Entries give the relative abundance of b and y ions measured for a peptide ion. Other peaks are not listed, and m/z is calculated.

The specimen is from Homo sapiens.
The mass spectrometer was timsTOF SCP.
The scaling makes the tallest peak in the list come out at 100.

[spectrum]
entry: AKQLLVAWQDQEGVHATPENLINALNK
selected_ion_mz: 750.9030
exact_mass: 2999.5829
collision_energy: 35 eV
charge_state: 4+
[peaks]
200.139|31.57 "b2+"
261.156|49.34 "y2+"
328.198|38.23 "b3+"
362.739|27.10 "b7++"
374.240|20.89 "y3+"
393.248|52.00 "y7++"
441.282|40.45 "b4+"
445.277|48.88 "y4+"
455.779|66.65 "b8++"
519.808|46.66 "b9++"
554.366|25.34 "b5+"
559.320|100.00 "y5+"
563.317|17.77 "y10++"
577.322|17.33 "b10++"
653.434|48.00 "b6+"
672.404|49.34 "y6+"
717.889|34.67 "y13++"
724.472|40.89 "b7+"
785.488|24.89 "y7+"
795.934|20.89 "y15++"
852.447|42.21 "b15++"
860.455|19.56 "y16++"
899.531|8.45 "y8+"
910.551|8.89 "b8+"
924.484|31.57 "y17++"
938.489|39.99 "b17++"
981.998|18.66 "y18++"
1028.573|24.00 "y9+"
1046.027|22.67 "y19++"
1108.558|12.45 "b20++"
1125.626|10.22 "y10+"
1174.585|34.23 "y21++"
1410.738|10.67 "b12+"

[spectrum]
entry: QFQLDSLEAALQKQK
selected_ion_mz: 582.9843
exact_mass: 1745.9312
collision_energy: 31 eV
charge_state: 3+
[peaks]
276.134|65.04 "b2+"
403.266|42.72 "y3+"
404.193|66.99 "b3+"
458.267|67.97 "y8++"
514.809|43.70 "y9++"
615.838|87.40 "y11++"
644.409|41.75 "y5+"
672.380|37.87 "y12++"
715.446|8.74 "y6+"
719.336|44.65 "b6+"
736.409|100.00 "y13++"
786.483|11.65 "y7+"

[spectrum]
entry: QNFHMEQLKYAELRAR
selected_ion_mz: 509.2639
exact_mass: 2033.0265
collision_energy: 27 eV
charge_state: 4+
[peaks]
246.156|19.21 "y2+"
258.174|52.54 "y4++"
329.642|38.99 "b5++"
358.214|40.67 "y6++"
390.177|37.28 "b3+"
402.257|22.03 "y3+"
439.746|100.00 "y7++"
503.793|57.08 "y8++"
515.341|50.29 "y4+"
560.335|62.16 "y9++"
624.365|78.52 "y10++"
644.384|16.38 "y5+"
688.886|38.43 "y11++"
715.421|41.24 "y6+"
754.406|30.52 "y12++"
787.319|34.47 "b6+"
822.936|36.72 "y13++"
878.484|13.56 "y7+"
915.378|25.98 "b7+"
1028.462|19.21 "b8+"

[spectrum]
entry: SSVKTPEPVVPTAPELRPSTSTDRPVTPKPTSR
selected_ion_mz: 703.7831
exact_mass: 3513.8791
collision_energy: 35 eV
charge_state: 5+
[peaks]
363.199|41.48 "y3+"
413.719|10.64 "b8++"
460.251|100.00 "y4+"
503.282|54.25 "b5+"
685.399|25.54 "y6+"
729.378|82.96 "b7+"
925.499|29.79 "b9+"
982.568|84.03 "y9+"

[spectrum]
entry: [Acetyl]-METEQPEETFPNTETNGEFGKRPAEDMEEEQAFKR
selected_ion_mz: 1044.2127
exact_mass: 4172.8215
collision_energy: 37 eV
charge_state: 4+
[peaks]
303.101|71.58 "b2+"
404.149|56.64 "b3+"
450.282|8.95 "y3+"
521.319|6.36 "y4+"
533.191|100.00 "b4+"
641.790|11.73 "y10++"
649.378|7.75 "y5+"
661.250|19.68 "b5+"
758.303|7.75 "b6+"
778.421|9.14 "y6+"
868.407|14.90 "y14++"
887.345|13.72 "b7+"
907.463|3.58 "y7+"
960.965|1.79 "y16++"
1016.388|10.74 "b8+"
1034.500|11.13 "y17++"
1036.506|12.72 "y8+"
1099.021|5.76 "y18++"
1117.435|7.35 "b9+"
1167.546|10.74 "y9+"
1184.553|10.74 "y20++"
1350.122|4.37 "y23++"
1446.635|1.99 "b25++"
1455.670|9.94 "y25++"

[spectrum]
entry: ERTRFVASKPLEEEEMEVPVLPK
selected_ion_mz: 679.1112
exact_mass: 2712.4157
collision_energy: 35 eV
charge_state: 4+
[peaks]
244.166|46.00 "y2+"
272.154|100.00 "b4++"
286.151|26.00 "b2+"
357.250|91.99 "y3+"
456.765|74.02 "y8++"
538.304|75.98 "b9++"
553.371|49.00 "y5+"
650.329|24.00 "y11++"
652.439|20.00 "y6+"
690.368|27.00 "b5+"
707.894|48.00 "b12++"
772.415|18.99 "b13++"
781.482|50.98 "y7+"
836.936|56.98 "b14++"
860.474|9.00 "b7+"
901.458|50.00 "b15++"
912.522|58.98 "y8+"
947.506|41.99 "b8+"
966.978|10.00 "b16++"
1081.033|48.00 "b18++"

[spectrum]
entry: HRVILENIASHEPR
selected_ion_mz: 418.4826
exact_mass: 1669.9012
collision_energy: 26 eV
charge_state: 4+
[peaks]
253.664|64.16 "b4++"
272.172|70.75 "y2+"
294.167|100.00 "b2+"
348.675|54.74 "y6++"
374.727|88.67 "b6++"
393.236|52.83 "b3+"
401.214|41.50 "y3+"
405.217|82.08 "y7++"
431.748|74.51 "b7++"
462.238|54.74 "y8++"
488.290|53.76 "b8++"
506.320|64.16 "b4+"
538.273|50.00 "y4+"
619.404|41.50 "b5+"
625.305|45.29 "y5+"
696.342|36.79 "y6+"
748.446|46.22 "b6+"
809.426|78.32 "y7+"
862.489|28.30 "b7+"